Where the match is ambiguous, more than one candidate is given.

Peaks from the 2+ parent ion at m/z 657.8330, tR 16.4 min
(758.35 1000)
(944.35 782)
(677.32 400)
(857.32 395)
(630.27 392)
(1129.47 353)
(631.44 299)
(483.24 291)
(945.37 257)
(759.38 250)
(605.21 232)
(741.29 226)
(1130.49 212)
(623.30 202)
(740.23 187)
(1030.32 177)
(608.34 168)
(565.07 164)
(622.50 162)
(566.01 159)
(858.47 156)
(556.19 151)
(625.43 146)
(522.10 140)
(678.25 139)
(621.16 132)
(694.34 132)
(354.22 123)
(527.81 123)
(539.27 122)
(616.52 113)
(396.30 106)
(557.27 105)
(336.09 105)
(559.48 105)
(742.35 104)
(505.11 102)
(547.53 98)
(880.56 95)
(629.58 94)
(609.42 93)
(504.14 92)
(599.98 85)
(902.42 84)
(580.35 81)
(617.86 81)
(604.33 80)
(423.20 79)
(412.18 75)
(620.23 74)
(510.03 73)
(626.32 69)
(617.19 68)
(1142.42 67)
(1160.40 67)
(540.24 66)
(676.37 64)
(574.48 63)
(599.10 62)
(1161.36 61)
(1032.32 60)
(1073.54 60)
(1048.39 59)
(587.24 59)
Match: GQGQSVQM[Oxidation]SGAIK[Label:13C(6)15N(2)] (confidence 99%)
PTMs: oxidation on M8 and a heavy SILAC label on K13; Elemental formula: C46[13C]6H91N15[15N]2O20S; Monoisotopic mass: 1313.6489 Da; Error: +1.9 ppm; Matched intensity: 49%; Bonds covered: 8 of 12; Protein: TBC1 domain family member 5 (TBC1D5, Q92609); Taxon: Homo sapiens; Neutral mass: 1313.651 Da; Order not shown by the fragments: G1-Q2, G3-Q4, G10-I12
Annotated peaks:
396.30  y(4)
483.24  y(5)
630.27  y(6)
758.35  y(7)
857.32  y(8)
944.35  y(9)
1129.47  y(11)
1160.40  b(12)
741.29  y(7)-17
620.23  y(12)-18^2
539.27  b(6)-18
1030.32  b(11)-17
1142.42  b(12)-18
742.35  y(7)-17 M+1
759.38  y(7) M+1
858.47  y(8) M+1
945.37  y(9) M+1
1130.49  y(11) M+1
1161.36  b(12) M+1

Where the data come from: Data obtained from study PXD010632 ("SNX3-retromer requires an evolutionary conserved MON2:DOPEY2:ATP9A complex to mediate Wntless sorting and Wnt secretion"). This sample is of Homo sapiens origin. SILAC-labelled (light/medium/heavy) RPE-1 cells lysed in NP40 buffer; GFP nanotrap immunoisolation; pooled beads eluted in LDS buffer; SDS-PAGE separation; LC-MS/MS on LTQ Orbitrap Velos. Sample conditions: strain: RPE-1; material: cell lysate; extract: GFP nanotrap immunoprecipitation; silac channels: GFP (light), GFP-SNX3 (medium), GFP-SNX12 (heavy). enzyme=trypsin. The instrument was LTQ Orbitrap Velos, and the fragmentation method was CID. Fragment tolerance: 0.5 m/z.